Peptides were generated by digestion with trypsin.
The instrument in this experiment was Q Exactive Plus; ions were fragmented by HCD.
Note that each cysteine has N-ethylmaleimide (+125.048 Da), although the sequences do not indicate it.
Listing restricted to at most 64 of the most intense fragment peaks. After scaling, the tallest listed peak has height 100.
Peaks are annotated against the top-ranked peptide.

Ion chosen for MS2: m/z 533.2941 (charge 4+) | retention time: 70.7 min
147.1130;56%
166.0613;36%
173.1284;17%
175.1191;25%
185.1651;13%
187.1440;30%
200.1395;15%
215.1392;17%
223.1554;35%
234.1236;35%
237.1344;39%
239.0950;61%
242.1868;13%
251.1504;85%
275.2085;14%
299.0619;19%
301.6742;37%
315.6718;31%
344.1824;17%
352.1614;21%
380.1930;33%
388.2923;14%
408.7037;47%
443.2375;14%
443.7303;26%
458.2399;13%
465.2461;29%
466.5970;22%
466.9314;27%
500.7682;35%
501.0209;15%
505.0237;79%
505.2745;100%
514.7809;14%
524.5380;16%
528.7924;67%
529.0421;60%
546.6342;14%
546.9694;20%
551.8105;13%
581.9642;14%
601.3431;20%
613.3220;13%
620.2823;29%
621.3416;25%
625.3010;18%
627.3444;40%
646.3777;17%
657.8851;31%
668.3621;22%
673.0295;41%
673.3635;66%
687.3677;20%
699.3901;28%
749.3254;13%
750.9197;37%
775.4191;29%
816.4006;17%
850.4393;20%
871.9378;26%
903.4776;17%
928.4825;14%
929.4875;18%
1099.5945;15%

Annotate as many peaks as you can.
147.1130 is y1, 275.2085 is y2, 388.2923 is y3, 646.3777 is y5, 775.4191 is y6, 903.4776 is y7, 551.8105 is y9^2+, 601.3431 is y10^2+, 657.8851 is y11^2+, 750.9197 is y13^2+, 546.6342 is y14^3+, 627.3444 is y16^3+, 673.0295 is y17^3+, 505.0237 is y17^4+, 251.1504 is b2, 380.1930 is b3, 315.6718 is b5^2+, 344.1824 is b6^2+, 816.4006 is b7, 408.7037 is b7^2+, 929.4875 is b8, 465.2461 is b8^2+, 514.7809 is b9^2+, 1099.5945 is b10, 871.9378 is b15^2+, 928.4825 is b16^2+, 443.2375 is y7-18^2+, 443.7303 is y7-17^2+, 223.1554 is a2, 528.7924 is prec-18^4+, 529.0421 is prec-17^4+, 200.1395 is AK internal, 242.1868 is IK internal, 505.2745 is y17^4+ isotope, 546.9694 is y14^3+ isotope, 673.3635 is y17^3+ isotope

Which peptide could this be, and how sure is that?
LHELHGELVAKQEEEIKK (confidence 99%)